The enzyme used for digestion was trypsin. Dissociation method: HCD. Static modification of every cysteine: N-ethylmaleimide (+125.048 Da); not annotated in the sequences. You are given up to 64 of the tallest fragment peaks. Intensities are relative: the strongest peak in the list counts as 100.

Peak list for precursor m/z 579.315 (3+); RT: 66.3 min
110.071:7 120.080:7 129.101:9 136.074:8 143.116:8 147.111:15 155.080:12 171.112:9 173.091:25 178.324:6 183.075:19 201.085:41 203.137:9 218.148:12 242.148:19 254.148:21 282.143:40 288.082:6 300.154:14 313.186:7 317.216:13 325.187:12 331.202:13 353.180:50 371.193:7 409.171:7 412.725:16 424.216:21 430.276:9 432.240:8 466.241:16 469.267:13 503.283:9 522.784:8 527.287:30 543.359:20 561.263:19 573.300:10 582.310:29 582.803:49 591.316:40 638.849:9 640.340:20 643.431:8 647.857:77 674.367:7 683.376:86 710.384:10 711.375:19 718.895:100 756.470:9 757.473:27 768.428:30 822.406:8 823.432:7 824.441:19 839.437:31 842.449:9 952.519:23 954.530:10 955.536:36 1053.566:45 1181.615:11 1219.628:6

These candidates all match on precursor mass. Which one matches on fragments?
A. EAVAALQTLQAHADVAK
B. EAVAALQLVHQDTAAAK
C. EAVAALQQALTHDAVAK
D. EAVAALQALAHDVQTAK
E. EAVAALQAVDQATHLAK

EAVAALQTLQAHADVAK, labeled A. In terms of matched b and y ions, the counts are 20 for A, 13 for B, 16 for C, 13 for D and 13 for E.

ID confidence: secure
Labelled peaks:
- y14^2+, 718.90
- b7, 683.38
- y12^2+, 647.86
- b4-18, 353.18
- y11-17^2+, 582.80
- y10, 1053.57
- b2, 201.09
- b3-18, 282.14
- y11^2+, 591.32
- y8, 839.44
- y10^2+, 527.29
- y15^2+, 768.43
- y11-18^2+, 582.31
- a2, 173.09
- y9, 952.52
- b5-18, 424.22
- y6, 640.34
- int(LQ), 242.15
- y7, 711.38
- b2-18, 183.08
- y1, 147.11
- b3, 300.15
- y3, 317.22
- y2, 218.15
- y11, 1181.62
- y14-17^2+, 710.38
- int(AV), 171.11
- y1-18, 129.10
- y12-18^2+, 638.85
- y5, 503.28
- int(AV-28), 143.12
- y4, 432.24
- y8-17, 822.41
- b4, 371.19
- y13-18^2+, 674.37
- int(ALQ), 313.19
- immonium H, 110.07